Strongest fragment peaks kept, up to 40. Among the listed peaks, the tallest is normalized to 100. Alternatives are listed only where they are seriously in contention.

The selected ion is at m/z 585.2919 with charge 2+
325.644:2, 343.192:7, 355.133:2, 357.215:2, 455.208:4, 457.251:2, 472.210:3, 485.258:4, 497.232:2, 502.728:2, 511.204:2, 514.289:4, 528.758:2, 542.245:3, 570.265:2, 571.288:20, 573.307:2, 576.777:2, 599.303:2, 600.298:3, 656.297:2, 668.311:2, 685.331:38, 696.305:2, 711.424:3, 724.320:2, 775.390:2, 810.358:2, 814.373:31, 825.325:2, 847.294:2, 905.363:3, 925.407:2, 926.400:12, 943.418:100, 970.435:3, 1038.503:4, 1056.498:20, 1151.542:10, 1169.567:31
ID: IIEENGGNPAR
Probability correct: 99%
Elemental formula: C48H80N16O18; Calculated monoisotopic mass: 1168.5836 Da; Mass error: -12.3 ppm; Matched intensity: 72%; Cleavages seen: 6 of 10; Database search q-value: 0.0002; Order not fixed by the main ion series: N8-R11
Ions assigned: 457.251 (y(4)); 472.210 (y(9)²⁺); 485.258 (b(4)); 528.758 (y(10)²⁺); 571.288 (y(6)); 576.777 (parent-NH3²⁺); 599.303 (b(5)); 668.311 (y(7)-NH3); 685.331 (y(7)); 696.305 (b(7)-NH3); 810.358 (b(8)-NH3); 814.373 (y(8)); 925.407 (y(9)-H2O); 926.400 (y(9)-NH3); 943.418 (y(9)); 1038.503 (y(10)-H2O); 1056.498 (y(10))

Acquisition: Sample species: Periconia digitata. Conditions of this sample: strain: Y3 (CNCM I-4278); material: mycelium. Proteolysis: trypsin. Mass spectrometer: timsTOF Pro.